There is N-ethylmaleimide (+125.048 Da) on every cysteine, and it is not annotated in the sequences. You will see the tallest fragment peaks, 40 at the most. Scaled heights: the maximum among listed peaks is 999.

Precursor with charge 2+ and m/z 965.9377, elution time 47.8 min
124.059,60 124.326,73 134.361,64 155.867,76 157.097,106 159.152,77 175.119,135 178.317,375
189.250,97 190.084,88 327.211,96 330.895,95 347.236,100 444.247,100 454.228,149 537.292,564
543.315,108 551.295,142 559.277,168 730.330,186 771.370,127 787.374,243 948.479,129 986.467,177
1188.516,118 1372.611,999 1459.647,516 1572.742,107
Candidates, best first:
#1 SPSSLSPSSDSQCPEGLK (fairly confident, 90%)
Modifications: only the fixed ones; Chemical formula: C79H127N21O33S; Monoisotopic mass: 1929.8626 Da; Precursor mass error: -0.9 ppm; Explained intensity: 52%; Bond coverage: 7 of 17; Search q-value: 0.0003; Observed mass: 1929.861 Da
Labelled peaks:
124.059,60(?) 124.326,73(?) 134.361,64(?) 155.867,76(?) 157.097,106(a2) 159.152,77(?) 175.119,135(?) 178.317,375(?)
189.250,97(?) 190.084,88(?) 327.211,96(?) 330.895,95(?) 347.236,100(?) 444.247,100(?) 454.228,149(b5-H2O) 537.292,564(?)
543.315,108(y5) 551.295,142(?) 559.277,168(b6) 730.330,186(y13^2) 771.370,127(y6) 787.374,243(?) 948.479,129(?) 986.467,177(y8)
1188.516,118(y10) 1372.611,999(y12) 1459.647,516(y13) 1572.742,107(y14)

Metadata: The study covers Yarrowia lipolytica and Rhodotorula toruloides. Recorded for this sample: strain: IFO0880; material: cells; method: label-free data-dependent acquisition, Orbitrap Fusion Lumos. Enzyme: trypsin. Fragmentation was done with HCD.